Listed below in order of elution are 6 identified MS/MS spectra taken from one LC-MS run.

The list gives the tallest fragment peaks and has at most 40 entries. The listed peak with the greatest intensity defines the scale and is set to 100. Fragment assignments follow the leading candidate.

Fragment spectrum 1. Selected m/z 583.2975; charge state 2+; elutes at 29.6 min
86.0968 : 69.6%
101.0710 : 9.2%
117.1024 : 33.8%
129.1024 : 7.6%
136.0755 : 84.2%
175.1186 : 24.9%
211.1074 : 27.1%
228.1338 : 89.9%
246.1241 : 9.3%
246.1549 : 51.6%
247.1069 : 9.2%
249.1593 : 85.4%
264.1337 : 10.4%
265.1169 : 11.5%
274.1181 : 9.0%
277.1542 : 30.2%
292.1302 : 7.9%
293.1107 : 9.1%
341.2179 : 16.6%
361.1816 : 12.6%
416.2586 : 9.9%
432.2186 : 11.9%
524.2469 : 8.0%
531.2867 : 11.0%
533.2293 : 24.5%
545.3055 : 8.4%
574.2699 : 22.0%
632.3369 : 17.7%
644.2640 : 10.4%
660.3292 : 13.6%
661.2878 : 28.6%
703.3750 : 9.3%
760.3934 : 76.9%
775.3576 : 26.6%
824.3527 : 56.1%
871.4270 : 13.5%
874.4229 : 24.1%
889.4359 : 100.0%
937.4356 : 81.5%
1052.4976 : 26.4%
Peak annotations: 889.4359 is y8; 249.1593 is a2; 136.0755 is imm Y; 760.3934 is y7; 86.0968 is imm L/I; 277.1542 is b2; 1052.4976 is y9; 175.1186 is y1; 632.3369 is y5; 871.4270 is y8-H2O; 265.1169 is int(YE-CO); 416.2586 is y3; 703.3750 is y6; 101.0710 is imm Q; 293.1107 is int(YE); 545.3055 is y4
Interpretation: IYEGASEIQR
Estimated confidence: 0.99
Observed mass: 1164.580 Da | Order not fixed by the main ion series: I8-Q9
Probable second peptide in the scan: VQLYQGDDAR (2+, m/z 582.79): 228.1338 is b2; 246.1549 is y2; 341.2179 is b3; 361.1816 is y3; 533.2293 is y5; 661.2878 is y6; 824.3527 is y7; 937.4356 is y8

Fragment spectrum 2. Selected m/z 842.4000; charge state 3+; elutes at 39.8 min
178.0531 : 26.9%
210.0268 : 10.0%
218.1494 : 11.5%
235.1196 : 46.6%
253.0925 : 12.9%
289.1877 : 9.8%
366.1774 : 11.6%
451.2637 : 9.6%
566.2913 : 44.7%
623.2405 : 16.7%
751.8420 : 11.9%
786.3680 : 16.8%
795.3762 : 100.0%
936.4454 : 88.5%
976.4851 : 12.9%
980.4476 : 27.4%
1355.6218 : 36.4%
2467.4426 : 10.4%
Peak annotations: 795.3762 is y15++; 936.4454 is b9; 235.1196 is int(PH); 566.2913 is b5; 1355.6218 is y13; 980.4476 is y19++; 786.3680 is y15-H2O++; 976.4851 is y10; 253.0925 is int(HD); 366.1774 is int(IHD); 218.1494 is y2; 289.1877 is y3; 451.2637 is b4
Interpretation: SIIHDPSADPHSYETTADDALAAK
Estimated confidence: 0.90
Observed mass: 2524.178 Da | Order not fixed by the main ion series: S1-H4, P6-D9, P10-H11, S12-E14, T15-L21, A23-K24

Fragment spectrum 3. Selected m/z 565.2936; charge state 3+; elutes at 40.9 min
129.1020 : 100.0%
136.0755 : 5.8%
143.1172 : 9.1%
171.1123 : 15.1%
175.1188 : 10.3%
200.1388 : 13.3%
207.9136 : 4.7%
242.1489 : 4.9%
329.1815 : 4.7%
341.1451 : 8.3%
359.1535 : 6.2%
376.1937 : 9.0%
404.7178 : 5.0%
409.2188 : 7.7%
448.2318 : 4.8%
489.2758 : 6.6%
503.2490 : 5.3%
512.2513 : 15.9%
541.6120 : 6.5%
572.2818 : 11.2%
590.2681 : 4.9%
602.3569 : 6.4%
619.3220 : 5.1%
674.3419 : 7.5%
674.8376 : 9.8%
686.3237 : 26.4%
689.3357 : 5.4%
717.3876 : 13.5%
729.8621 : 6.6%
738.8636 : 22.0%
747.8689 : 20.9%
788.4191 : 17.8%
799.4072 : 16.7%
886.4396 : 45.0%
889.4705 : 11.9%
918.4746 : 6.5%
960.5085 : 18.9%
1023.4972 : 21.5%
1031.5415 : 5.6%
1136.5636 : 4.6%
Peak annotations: 886.4396 is y7; 686.3237 is y5; 738.8636 is y12-H2O++; 1023.4972 is y8; 747.8689 is y12++; 799.4072 is y6; 512.2513 is y8++; 200.1388 is b2; 572.2818 is y4; 175.1188 is y1; 674.8376 is y11-NH3++; 341.1451 is int(EQT-H2O); 409.2188 is y3; 674.3419 is y11-H2O++; 541.6120 is y13+++; 359.1535 is int(EQT); 136.0755 is imm Y; 503.2490 is y8-H2O++; 619.3220 is y10++; 404.7178 is b7++; 448.2318 is b8++; 329.1815 is b3
Interpretation: AKEQTLHSLNYAYR
Estimated confidence: 0.99
Observed mass: 1692.859 Da | Order not fixed by the main ion series: T5-L6, A12-Y13
Probable second peptide in the scan: VAATADLISGGR (2+, m/z 565.82): 171.1123 is b2; 242.1489 is b3; 376.1937 is y4; 489.2758 is y5; 602.3569 is y6; 717.3876 is y7; 788.4191 is y8; 889.4705 is y9; 960.5085 is y10; 1031.5415 is y11

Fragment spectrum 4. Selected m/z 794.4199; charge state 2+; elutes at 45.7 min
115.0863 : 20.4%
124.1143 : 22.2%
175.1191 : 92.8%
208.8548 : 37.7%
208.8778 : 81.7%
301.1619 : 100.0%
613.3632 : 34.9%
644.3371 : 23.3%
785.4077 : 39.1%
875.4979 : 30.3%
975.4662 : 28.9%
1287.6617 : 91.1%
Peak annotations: 301.1619 is b3; 175.1191 is y1; 1287.6617 is y10; 785.4077 is p-H2O++; 613.3632 is y5; 875.4979 is y7; 975.4662 is b8; 644.3371 is y10++
Interpretation: GSRPWEYVPELVR
Estimated confidence: 0.90
Observed mass: 1586.825 Da | Order not fixed by the main ion series: G1-R3, P4-E6, Y7-V8, P9-V12

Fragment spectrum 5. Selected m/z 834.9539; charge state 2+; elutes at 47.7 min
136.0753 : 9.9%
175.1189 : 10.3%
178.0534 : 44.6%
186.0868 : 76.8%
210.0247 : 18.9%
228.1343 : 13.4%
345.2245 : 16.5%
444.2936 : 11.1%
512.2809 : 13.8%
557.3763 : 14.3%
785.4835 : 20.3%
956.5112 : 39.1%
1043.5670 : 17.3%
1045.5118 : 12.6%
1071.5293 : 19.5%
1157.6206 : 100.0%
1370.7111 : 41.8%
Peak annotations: 1157.6206 is y10; 186.0868 is b2; 1370.7111 is y12; 785.4835 is y7; 1043.5670 is y9; 345.2245 is y3; 557.3763 is y5; 512.2809 is b5; 228.1343 is int(IN); 444.2936 is y4; 175.1189 is y1
Interpretation: GQINVNEEVEIVGIR
Estimated confidence: 0.99
Observed mass: 1667.893 Da | Order not fixed by the main ion series: G1-Q2, N4-V5, V9-E10, G13-I14

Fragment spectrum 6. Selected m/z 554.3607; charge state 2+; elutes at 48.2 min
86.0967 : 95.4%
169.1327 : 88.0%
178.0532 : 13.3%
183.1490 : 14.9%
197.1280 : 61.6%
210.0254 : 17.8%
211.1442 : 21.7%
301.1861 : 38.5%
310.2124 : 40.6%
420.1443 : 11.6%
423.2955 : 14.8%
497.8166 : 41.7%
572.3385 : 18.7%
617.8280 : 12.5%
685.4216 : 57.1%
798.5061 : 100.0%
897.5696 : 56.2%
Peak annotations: 798.5061 is y8; 86.0967 is imm L/I; 169.1327 is int(PV-CO); 197.1280 is int(PV); 685.4216 is y7; 897.5696 is y9; 497.8166 is y10++; 310.2124 is b3; 301.1861 is y3; 211.1442 is b2; 572.3385 is y6; 183.1490 is a2; 423.2955 is b4
Interpretation: IPVLLASIGPK
Estimated confidence: 0.99
Observed mass: 1106.707 Da | Order not fixed by the main ion series: A6-I8, G9-K11

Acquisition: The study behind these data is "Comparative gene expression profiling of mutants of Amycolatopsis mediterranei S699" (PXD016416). Sample: Amycolatopsis mediterranei S699. The proteins were cleaved with trypsin. The instrument used was Q Exactive.